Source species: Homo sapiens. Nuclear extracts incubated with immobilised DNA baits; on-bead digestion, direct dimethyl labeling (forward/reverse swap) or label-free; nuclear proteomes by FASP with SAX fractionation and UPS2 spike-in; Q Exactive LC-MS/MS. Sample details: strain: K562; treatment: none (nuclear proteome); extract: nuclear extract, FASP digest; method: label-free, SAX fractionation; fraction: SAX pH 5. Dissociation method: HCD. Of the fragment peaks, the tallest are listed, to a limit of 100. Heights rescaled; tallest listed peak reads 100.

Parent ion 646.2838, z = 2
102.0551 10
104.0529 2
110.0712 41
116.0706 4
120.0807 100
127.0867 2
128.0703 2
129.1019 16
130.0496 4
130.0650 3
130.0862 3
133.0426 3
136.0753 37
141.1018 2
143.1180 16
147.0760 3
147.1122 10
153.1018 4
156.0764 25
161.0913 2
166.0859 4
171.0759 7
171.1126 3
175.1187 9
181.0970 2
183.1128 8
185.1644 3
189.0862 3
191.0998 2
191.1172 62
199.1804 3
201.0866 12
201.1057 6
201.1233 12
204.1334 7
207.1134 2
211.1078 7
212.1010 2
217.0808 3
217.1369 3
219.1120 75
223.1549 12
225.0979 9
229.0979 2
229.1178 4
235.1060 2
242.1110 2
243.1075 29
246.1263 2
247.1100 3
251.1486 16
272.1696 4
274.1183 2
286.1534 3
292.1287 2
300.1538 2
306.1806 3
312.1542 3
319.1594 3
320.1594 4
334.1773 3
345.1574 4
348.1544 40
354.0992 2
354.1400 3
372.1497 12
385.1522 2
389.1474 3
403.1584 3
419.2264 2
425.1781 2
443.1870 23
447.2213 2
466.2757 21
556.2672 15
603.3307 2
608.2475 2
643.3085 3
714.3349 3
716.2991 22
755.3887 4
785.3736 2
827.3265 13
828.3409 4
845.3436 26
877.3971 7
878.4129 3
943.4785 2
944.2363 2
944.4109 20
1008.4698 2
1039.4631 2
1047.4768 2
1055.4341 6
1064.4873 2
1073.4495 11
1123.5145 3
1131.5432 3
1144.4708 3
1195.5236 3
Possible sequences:
1. FAEVEC[Carbamidomethyl]LAESH (confident)
Precursor mass error: -1.6 ppm
Intensity explained: 66%
Bonds covered: 9 of 10
Source protein: Chromodomain-helicase-DNA-binding protein 4 (CHD4, Q14839)
Location: 1822-1832
Organism: Homo sapiens
Order not shown by the fragments: F1-A2
Identified fragments:
102.06	imm E
110.07	imm H
120.08	imm F
133.04	imm C(cam)
156.08	y1
189.09	int. ES-CO
191.12	a2
201.09	int. AE
201.12	int. EV-CO
211.11	int. EV-H2O
217.08	int. ES
219.11	b2
225.10	y2-H2O
229.12	int. EV
243.11	y2
300.15	int. AEV
320.16	a3
345.16	int. C[Carbamidomethyl]LA
348.15	b3
354.14	y3-H2O
372.15	y3
389.15	int. VEC[Carbamidomethyl]
419.23	a4
425.18	y4-H2O
443.19	y4
447.22	b4
556.27	y5
716.30	y6
827.33	y7-H2O
845.34	y7
944.41	y8
1055.43	y9-H2O
1073.45	y9